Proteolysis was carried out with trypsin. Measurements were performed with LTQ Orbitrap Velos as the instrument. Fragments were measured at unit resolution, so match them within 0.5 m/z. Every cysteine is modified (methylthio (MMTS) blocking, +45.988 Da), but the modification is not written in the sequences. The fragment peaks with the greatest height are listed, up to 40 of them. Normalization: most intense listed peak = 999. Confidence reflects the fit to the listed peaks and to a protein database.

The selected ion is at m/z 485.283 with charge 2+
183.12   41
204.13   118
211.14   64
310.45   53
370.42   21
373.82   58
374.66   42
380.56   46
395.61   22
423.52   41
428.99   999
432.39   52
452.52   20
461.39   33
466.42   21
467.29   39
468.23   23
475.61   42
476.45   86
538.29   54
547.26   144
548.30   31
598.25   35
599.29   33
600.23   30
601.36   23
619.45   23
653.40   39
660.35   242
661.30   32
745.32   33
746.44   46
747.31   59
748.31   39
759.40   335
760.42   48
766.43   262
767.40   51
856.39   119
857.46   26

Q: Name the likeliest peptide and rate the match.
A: LPVLDIDGK - 99%

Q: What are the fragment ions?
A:
y2: 204.13
y4: 432.39
y5: 547.26
y6: 660.35
y7: 759.40
y8: 856.39
y8++: 428.99
b2: 211.14
b5: 538.29
b7: 766.43
a2: 183.12
precursor-H2O++: 476.45
y5 13C: 548.30
y6 13C: 661.30
y7 13C: 760.42
b7 13C: 767.40
y8 13C: 857.46

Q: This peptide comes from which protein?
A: glutathione transferase (A0A6C0MAJ3), residues 51 to 59; it is shared, with other genes numbering 5.